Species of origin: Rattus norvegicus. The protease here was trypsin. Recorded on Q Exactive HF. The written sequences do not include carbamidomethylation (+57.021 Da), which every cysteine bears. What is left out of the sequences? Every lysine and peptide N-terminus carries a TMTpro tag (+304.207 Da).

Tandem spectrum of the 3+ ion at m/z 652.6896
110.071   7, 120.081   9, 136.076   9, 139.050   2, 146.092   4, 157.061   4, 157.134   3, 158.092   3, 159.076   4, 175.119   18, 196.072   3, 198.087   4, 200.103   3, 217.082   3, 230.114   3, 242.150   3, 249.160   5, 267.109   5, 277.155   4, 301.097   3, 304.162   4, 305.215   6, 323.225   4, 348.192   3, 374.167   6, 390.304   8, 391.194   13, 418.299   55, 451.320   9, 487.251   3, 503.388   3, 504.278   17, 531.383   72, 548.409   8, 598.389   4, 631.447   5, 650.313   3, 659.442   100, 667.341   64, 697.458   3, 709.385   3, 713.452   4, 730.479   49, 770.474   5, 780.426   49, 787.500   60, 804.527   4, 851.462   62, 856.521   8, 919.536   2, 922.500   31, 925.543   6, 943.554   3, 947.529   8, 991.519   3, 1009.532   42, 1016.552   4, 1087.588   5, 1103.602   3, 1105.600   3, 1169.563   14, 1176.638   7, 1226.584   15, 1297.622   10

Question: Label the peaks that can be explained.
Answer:
y1 175.119
y2 304.162
y3 391.194
y4 504.278
y5 667.341
y6 780.426
y7 851.462
y8 922.500
y9 1009.532
y10 1169.563
y11 1226.584
y12 1297.622
b1 418.299
b2 531.383
b3 659.442
b4 730.479
b5 787.500
b6 947.529
b8 1105.600
b9 1176.638
y1-NH3 158.092
y3-NH3 374.167
y4-NH3 487.251
y5-NH3 650.313
y9-H2O 991.519
b4-NH3 713.452
b5-NH3 770.474
b7-H2O 1016.552
b8-H2O 1087.588
a1 390.304
a2 503.388
a3 631.447
a6 919.536
int. SA 159.076
int. QA 200.103
int. SE 217.082
int. SAA 230.114
int. IQ 242.150
int. IY-CO 249.160
int. IY 277.155
int. AIY 348.192
Imm-Y 136.076
tag ion 305.215

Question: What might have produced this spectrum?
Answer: LIQAGCSAAIYLSER, probability 99%

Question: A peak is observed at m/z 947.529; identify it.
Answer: Identity of m/z 947.529: b6 - the first 6 residues (LIQAGC), charge 1+.

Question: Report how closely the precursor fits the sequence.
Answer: The calculated m/z comes out at 652.6896, for an error of -0.1 ppm.

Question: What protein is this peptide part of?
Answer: NADPH-dependent 3-demethoxyubiquinone 3-hydroxylase, mitochondrial (Coq7, Q63619), residues 202 to 216.